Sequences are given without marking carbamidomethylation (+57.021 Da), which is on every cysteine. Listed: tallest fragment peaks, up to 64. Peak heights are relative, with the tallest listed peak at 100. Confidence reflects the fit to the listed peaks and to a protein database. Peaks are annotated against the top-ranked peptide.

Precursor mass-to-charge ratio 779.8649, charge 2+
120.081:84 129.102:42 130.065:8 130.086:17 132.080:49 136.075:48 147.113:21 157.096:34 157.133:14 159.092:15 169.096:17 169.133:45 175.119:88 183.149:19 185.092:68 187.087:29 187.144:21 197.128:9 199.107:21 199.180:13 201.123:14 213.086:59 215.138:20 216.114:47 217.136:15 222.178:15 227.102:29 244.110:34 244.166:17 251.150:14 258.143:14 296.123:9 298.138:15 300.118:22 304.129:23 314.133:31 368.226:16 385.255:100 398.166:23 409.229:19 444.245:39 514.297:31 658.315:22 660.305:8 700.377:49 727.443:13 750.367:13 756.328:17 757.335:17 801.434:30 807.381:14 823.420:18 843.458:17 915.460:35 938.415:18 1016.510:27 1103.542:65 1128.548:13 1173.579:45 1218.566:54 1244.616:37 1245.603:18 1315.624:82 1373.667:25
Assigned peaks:
  175.119 y1 +R
  385.255 y3 +PL
  514.297 y4 +E
  700.377 y5 +W
  801.434 y6 +T
  915.460 y7 +N
  1016.510 y8 +T
  1103.542 y9 +S
  1218.566 y10 +D
  1315.624 y11 +P
  658.315 y11++
  244.110 b2 +GW
  368.226 y3-NH3
  216.114 a2
  300.118 int(PDS)
  159.092 imm(W)
Proposed sequence: GWPDSTNTWEPLR
Certainty: 0.99
Formula: C70H99N19O22
Monoisotopic mass: 1557.7212 Da
Error: -3.8 ppm
Explained intensity: 38%
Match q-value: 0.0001
Measured neutral mass: 1557.715 Da
Order not fixed by the main ion series: G1-W2, P11-L12

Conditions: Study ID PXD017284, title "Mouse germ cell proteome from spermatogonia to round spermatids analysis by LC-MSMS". Taxonomy: Mus musculus. The sample: material: male germ cells; fraction: fraction 2. Cleavage enzyme: trypsin. Instrument: Q Exactive HF (fragmentation by HCD).